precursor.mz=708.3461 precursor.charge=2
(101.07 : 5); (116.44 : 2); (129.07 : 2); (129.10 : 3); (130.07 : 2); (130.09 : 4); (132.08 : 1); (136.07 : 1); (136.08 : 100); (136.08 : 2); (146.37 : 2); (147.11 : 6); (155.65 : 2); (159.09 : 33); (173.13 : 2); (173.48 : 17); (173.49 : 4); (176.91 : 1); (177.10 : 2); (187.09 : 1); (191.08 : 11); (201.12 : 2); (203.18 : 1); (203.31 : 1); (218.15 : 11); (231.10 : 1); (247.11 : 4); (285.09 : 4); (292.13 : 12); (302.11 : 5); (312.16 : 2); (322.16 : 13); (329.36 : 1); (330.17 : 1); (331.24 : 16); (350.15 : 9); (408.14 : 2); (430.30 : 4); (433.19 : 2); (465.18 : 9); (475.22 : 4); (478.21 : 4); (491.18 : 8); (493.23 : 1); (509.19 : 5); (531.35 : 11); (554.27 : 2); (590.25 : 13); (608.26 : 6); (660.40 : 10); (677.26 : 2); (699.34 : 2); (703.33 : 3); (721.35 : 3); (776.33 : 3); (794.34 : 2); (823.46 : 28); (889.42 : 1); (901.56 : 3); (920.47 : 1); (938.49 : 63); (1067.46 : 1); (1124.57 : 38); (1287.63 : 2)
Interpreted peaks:
ion	m/z
imm(Y)	136.08
y(8)	938.49
y(9)	1124.57
imm(W)	159.09
y(7)	823.46
y(3)	331.24
int. YW-CO	322.16
b(3)	292.13
y(2)	218.15
y(5)	531.35
y(6)	660.40
int. YW	350.15
int. YWD	465.18
y(1)	147.11
int. DYET	509.19
a(2)	101.07
int. WD	302.11
b(4)	478.21
y(1)-NH3	130.09
y(4)	430.30
y(1)-H2O	129.10
parent-H2O++	699.34
y(9)-NH3++	554.27
y(2)-NH3	201.12
int. ETV-H2O	312.16
y(10)	1287.63
b(2)	129.07
int. DYE	408.14
y(8)-H2O	920.47
int. ETV	330.17
int. YETV	493.23
int. ET	231.10
b(9)-H2O	1067.46
Interpretation: GAYWDYETVIAK
Est. probability: 99%
Mods: none | Monoisotopic mass: 1414.6769 Da | Error: +0.5 ppm | From protein: L-glutamate gamma-semialdehyde dehydrogenase (putA, Q725V6)

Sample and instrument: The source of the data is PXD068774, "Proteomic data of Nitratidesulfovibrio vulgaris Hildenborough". The material is from Nitratidesulfovibrio vulgaris str. Hildenborough. The sample: strain: Hildenborough DSM 644; material: whole cell pellet; treatment: no sulfamethoxazole; dose: 0 µM; medium: hydrogen, acetate, sulfate; time: day 31, late stationary phase; extract: tryptic digest of crude extract. Digested with trypsin. MS instrument: Orbitrap Fusion | fragmentation: HCD.